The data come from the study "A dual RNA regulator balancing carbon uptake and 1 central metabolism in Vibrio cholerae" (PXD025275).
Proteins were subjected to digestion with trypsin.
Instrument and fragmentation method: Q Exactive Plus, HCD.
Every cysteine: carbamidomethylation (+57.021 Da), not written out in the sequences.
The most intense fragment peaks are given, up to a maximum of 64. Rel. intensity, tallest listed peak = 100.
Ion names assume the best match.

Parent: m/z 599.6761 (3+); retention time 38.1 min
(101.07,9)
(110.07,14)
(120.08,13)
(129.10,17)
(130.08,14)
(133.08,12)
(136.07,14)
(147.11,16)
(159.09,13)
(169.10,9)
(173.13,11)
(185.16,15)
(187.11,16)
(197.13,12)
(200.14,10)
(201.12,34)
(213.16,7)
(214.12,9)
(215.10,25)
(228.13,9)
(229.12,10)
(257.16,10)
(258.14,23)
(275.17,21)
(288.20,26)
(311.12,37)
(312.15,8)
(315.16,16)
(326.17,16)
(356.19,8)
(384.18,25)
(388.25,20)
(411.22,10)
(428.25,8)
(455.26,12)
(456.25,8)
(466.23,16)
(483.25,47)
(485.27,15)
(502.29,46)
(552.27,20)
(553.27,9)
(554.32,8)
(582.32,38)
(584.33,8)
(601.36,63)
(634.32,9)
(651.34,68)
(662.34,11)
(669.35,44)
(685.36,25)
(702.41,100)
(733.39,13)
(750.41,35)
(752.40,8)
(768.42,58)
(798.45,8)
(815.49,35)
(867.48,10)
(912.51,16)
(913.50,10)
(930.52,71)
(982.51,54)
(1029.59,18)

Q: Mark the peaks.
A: 147.11 [y1 +K], 275.17 [y2 +Q], 388.25 [y3 +L], 502.29 [y4 +N], 601.36 [y5 +V], 702.41 [y6 +T], 815.49 [y7 +L], 930.52 [y8 +D], 1029.59 [y9 +V], 197.13 [b2 +VP], 483.25 [b5 +TAN], 582.32 [b6 +V], 669.35 [b7 +S], 768.42 [b8 +V], 867.48 [b9 +V], 982.51 [b10 +D], 129.10 [y1-H2O], 130.08 [y1-NH3], 257.16 [y2-H2O], 258.14 [y2-NH3], 485.27 [y4-NH3], 584.33 [y5-NH3], 912.51 [y8-H2O], 913.50 [y8-NH3], 466.23 [b5-NH3], 651.34 [b7-H2O], 750.41 [b8-H2O], 455.26 [a5], 169.10 [int. VS-H2O], 173.13 [int. TV-CO], 187.11 [int. VS], 200.14 [int. NL-CO], 201.12 [int. TV], 214.12 [int. NV], 215.10 [int. VD], 228.13 [int. NL], 229.12 [int. DL], 315.16 [int. TVN], 356.19 [int. NLQ], 384.18 [int. PTAN], 428.25 [int. LTVN], 101.07 [imm. Q]

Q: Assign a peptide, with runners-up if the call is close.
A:
- VPTANVSVVDLTVNLQK | 98%

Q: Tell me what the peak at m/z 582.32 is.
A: m/z 582.32 is b6: the first 6 residues (VPTANV), charge 1+.